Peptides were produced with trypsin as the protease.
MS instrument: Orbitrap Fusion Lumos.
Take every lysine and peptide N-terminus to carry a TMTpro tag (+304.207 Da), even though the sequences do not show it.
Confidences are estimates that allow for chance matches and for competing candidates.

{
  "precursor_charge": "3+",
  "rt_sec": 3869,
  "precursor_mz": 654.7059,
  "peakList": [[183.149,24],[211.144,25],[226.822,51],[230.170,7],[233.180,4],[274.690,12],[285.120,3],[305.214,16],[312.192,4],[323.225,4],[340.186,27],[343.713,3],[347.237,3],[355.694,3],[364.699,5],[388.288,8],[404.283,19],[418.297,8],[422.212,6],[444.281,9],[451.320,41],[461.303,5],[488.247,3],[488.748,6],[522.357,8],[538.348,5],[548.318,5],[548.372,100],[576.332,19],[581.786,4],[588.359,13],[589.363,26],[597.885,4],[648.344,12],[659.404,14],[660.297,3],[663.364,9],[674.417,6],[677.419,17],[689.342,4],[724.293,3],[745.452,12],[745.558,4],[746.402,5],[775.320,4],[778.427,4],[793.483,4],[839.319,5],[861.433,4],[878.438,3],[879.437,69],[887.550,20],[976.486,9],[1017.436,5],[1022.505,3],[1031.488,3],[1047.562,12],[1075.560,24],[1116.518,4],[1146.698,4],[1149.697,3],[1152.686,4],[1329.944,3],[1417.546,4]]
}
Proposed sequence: VGN[Deamidated]STDPVPLEPK
Confidence: 0.99
PTMs: deamidation on N3 | Elemental formula: C75[13C]14H146N16[15N]4O28 | Explained intensity: 63% | Bonds covered: 10 of 12 | From protein: Adventurous gliding motility protein U (B9G79_14345, A0A1Z3NB59) | Stretches of unproven order: T5-D6, P9-L10
Peak assignments: 183.149 -> internal-PL-CO; 211.144 -> internal-PL; 274.690 -> y2^2+; 305.214 -> whole tag; 340.186 -> internal-PLE; 404.283 -> b1; 444.281 -> y5^2+; 451.320 -> y1; 461.303 -> b2; 548.372 -> y2; 576.332 -> b3; 659.404 -> y3-H2O; 663.364 -> b4; 677.419 -> y3; 746.402 -> b5-H2O; 861.433 -> b6-H2O; 879.437 -> b6; 887.550 -> y5; 976.486 -> b7; 1047.562 -> a8; 1075.560 -> b8